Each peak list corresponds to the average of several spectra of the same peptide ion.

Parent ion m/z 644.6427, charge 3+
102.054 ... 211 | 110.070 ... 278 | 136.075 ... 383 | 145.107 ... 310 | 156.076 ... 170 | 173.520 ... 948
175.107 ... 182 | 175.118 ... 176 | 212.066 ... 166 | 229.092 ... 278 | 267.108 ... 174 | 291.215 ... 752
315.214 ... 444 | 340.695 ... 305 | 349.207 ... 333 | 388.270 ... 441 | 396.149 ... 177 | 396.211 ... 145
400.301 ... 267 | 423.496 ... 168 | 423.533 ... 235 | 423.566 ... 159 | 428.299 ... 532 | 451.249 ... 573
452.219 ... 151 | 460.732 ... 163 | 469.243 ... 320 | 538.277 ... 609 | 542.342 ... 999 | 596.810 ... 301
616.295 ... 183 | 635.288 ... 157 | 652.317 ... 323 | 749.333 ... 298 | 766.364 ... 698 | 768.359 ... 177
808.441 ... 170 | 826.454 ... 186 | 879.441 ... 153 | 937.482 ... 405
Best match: (itraq4)-GLINS(ph)SQEINNSC(cam)K(itraq4) (low) / (itraq4)-GLINSS(ph)QEINNSC(cam)K(itraq4) (low)
These differ only in where the modification sits.
Labelled peaks, assuming the first: 102.054 = Imm-E | 145.107 = tag ion | 229.092 = internal-NN | 291.215 = y1 | 315.214 = b2 | 400.301 = a3 | 428.299 = b3 | 451.249 = y2 | 538.277 = y3 | 542.342 = b4 | 635.288 = y4-NH3 | 652.317 = y4 | 749.333 = y5-NH3 | 766.364 = y5 | 826.454 = b7-H3PO4 | 879.441 = y6

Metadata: Sampled organism(s): Plasmodium falciparum. Fragmentation used: HCD.